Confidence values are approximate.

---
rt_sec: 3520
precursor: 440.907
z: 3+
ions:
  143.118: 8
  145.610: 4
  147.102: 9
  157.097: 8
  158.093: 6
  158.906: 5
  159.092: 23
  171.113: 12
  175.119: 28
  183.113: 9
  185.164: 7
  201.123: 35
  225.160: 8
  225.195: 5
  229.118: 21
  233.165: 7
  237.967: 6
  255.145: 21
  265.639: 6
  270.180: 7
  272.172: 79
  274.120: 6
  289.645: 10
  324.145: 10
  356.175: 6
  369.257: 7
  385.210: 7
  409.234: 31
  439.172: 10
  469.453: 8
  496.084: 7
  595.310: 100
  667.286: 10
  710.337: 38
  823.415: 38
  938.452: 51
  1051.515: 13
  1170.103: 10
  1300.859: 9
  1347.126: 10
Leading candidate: LGVLDLDWHPR
Confidence: 99%
Mods: none; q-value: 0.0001; Species: Madurella mycetomatis; Observed mass: 1319.699 Da; Order taken from the database: L1-G2
Marked peaks: 595.310 [y4] | 272.172 [y2] | 938.452 [y7] | 823.415 [y6] | 710.337 [y5] | 201.123 [internal LD-CO] | 409.234 [y3] | 175.119 [y1] | 159.092 [imm W] | 255.145 [y2-NH3] | 229.118 [internal LD] | 171.113 [b2] | 324.145 [internal WH] | 439.172 [internal DWH] | 289.645 [y4-NH3++] | 143.118 [a2] | 157.097 [internal GV] | 385.210 [internal GVLD] | 270.180 [b3] | 158.093 [y1-NH3]

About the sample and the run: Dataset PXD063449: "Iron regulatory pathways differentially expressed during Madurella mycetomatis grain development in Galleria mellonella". Species sampled: Madurella mycetomatis. Sample conditions: strain: MM55; material: mycelia; treatment: iron limitation; time: 7 days; medium: iron-deplete yeast nitrogen base with glucose and glutamine, pH 6.5; extract: SDS lysate, FASP tryptic digest. Enzyme used for proteolysis: trypsin. Mass spectrometer Q Exactive, fragmentation HCD.